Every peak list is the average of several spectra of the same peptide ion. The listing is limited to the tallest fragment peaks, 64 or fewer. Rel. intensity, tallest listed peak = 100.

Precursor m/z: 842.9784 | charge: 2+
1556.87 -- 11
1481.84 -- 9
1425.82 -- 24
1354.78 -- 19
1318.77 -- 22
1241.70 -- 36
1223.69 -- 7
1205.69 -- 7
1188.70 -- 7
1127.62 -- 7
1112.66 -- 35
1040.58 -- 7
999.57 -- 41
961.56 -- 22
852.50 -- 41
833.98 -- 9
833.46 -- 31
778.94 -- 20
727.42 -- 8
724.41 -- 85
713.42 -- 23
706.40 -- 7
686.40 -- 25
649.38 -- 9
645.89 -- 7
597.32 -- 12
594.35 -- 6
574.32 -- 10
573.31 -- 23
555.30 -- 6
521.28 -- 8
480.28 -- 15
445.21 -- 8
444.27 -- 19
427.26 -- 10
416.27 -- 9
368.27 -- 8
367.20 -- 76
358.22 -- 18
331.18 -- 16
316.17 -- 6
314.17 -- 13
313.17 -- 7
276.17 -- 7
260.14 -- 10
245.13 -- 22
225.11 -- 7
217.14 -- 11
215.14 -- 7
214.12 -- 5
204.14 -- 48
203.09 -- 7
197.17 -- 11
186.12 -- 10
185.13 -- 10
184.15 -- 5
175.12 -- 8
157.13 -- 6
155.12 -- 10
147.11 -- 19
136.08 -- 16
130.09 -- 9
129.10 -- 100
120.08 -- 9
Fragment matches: y(1) +K = 147.11, y(2) +G = 204.14, y(3) +Y = 367.20, y(4) +I = 480.28, y(6) +PF = 724.41, y(7) +K = 852.50, y(8) +F = 999.57, y(9) +L = 1112.66, y(10) +E = 1241.70, y(11) +L = 1354.78, y(12) +A = 1425.82, y(12)++ = 713.42, y(13) +M = 1556.87, y(13)++ = 778.94, b(2) +KM = 260.14, b(3) +A = 331.18, b(4) +L = 444.27, b(5) +E = 573.31, b(6) +L = 686.40, b(7) +F = 833.46, b(8) +K = 961.56, b(10) +PF = 1205.69, b(11) +I = 1318.77, b(12) +Y = 1481.84, y(1)-H2O = 129.10, y(1)-NH3 = 130.09, y(2)-H2O = 186.12, y(10)-H2O = 1223.69, b(3)-H2O = 313.17, b(5)-H2O = 555.30, a(4) = 416.27, p-H2O++ = 833.98, int(AL-CO) = 157.13, int(AL) = 185.13, int(MA) = 203.09, int(PF-CO) = 217.14, int(PF) = 245.13, int(FK) = 276.17, int(ALE) = 314.17, int(MAL) = 316.17, int(PFI) = 358.22, int(ALEL) = 427.26, int(MALE) = 445.21, int(PFIY) = 521.28, imm F = 120.08, imm Y = 136.08, b(5) isotope = 574.32
Ranking: {"KMALELFKPFIYGK": 0.99}
PTMs: none
Calculated mass: 1683.9422 Da
Intensity explained: 88%
Cleavages seen: 12 of 13
Species: Escherichia coli

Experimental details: Organism of origin: Escherichia coli. Fragmentation technique: HCD.